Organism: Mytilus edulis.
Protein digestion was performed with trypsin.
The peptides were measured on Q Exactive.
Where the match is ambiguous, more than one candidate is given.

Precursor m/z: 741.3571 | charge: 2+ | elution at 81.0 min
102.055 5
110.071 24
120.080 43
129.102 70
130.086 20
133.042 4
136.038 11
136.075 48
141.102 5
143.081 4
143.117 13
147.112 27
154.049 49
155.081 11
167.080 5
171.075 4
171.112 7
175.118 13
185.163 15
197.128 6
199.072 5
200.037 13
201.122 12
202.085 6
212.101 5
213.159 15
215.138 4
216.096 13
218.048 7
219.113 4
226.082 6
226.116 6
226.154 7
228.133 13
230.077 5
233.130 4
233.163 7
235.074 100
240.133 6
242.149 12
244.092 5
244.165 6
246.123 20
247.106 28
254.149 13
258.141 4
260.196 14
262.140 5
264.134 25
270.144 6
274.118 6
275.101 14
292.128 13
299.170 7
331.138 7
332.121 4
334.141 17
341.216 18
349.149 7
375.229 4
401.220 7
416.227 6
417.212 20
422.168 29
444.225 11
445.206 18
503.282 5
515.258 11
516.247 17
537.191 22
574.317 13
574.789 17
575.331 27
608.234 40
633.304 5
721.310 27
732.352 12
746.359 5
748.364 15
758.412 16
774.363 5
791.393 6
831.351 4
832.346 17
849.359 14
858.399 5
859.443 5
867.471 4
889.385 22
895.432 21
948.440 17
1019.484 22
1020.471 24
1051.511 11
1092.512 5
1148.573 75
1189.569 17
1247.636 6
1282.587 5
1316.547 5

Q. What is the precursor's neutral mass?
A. (m/z − 1.00728) × 2 = 1480.700 Da.

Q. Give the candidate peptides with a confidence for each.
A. SM(+15.99)VPGVFC(+71.04)AGADLK
Confidence in the match: 0.90

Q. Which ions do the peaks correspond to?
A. {"immonium F": 120.08, "y1-H2O": 129.10, "y1-NH3": 130.09, "y1": 147.11, "b2-CH4SO": 171.08, "b2": 235.07, "internal GAD": 244.09, "internal VPG": 254.15, "y2": 260.20, "b3-CH4SO": 270.14, "b3": 334.14, "internal PGVF": 401.22, "y5": 503.28, "y6": 574.32, "y11^2": 574.79, "precursor-H2O^2": 732.35, "y7": 748.36, "y8": 895.43, "y10": 1051.51, "y11": 1148.57, "y12": 1247.64}
Likely interfering peptide: QYGLAVQIADC(+57.02)DK, 2+, precursor 740.86. Ions: y2 262.14, b2 292.13, b3 349.15, y3 422.17, y4 537.19, y5 608.23, y6 721.31, y8 948.44, y9 1019.48